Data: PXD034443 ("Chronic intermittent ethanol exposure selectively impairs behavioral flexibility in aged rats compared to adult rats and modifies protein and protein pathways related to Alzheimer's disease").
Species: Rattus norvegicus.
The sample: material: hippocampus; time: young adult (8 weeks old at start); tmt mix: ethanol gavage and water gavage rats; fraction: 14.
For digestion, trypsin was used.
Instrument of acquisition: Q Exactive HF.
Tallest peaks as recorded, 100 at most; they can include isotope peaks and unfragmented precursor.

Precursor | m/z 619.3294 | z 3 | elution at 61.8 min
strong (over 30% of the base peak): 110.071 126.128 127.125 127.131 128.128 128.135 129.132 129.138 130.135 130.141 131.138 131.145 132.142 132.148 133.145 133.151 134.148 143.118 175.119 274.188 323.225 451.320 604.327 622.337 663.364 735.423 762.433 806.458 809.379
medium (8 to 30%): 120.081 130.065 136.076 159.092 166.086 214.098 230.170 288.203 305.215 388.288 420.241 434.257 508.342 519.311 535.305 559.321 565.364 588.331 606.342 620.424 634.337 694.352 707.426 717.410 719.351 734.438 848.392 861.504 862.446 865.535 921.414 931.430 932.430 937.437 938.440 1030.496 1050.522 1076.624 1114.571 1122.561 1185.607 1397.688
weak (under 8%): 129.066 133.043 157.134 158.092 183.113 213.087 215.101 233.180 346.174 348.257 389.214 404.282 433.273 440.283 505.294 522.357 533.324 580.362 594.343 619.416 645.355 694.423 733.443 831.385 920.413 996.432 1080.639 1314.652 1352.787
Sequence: [+304.2071]-ETSIALQDNYEIR
Match confidence: 0.99
Modified residues: a TMTpro tag on the N-terminus; Molecular formula: C74[13C]7H131N19[15N]2O28; Monoisotopic mass: 1854.9648 Da; Explained intensity: 65%; Bonds covered: 10 of 12; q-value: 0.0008; Protein: Dedicator of cytokinesis 11 (Dock11, A0A0G2JV16); Location: 1135-1147; Measured neutral mass: 1854.966 Da; Residues whose order the peaks leave open: N9-E11
Marked peaks:
126.128: tag reporter
127.125: tag reporter
127.131: tag reporter
128.128: tag reporter
128.135: tag reporter
129.132: tag reporter
129.138: tag reporter
130.135: tag reporter
130.141: tag reporter
131.138: tag reporter
131.145: tag reporter
132.142: tag reporter
132.148: tag reporter
133.145: tag reporter
133.151: tag reporter
134.148: tag reporter
136.076: imm(Y)
158.092: y1-NH3
175.119: y1
288.203: y2
305.215: whole tag
434.257: b1
535.305: b2
594.343: a3
604.327: b3-H2O
622.337: b3
694.352: y5
707.426: a4
717.410: b4-H2O
735.423: b4
806.458: b5
809.379: y6
920.413: y7-NH3
937.437: y7
1050.522: y8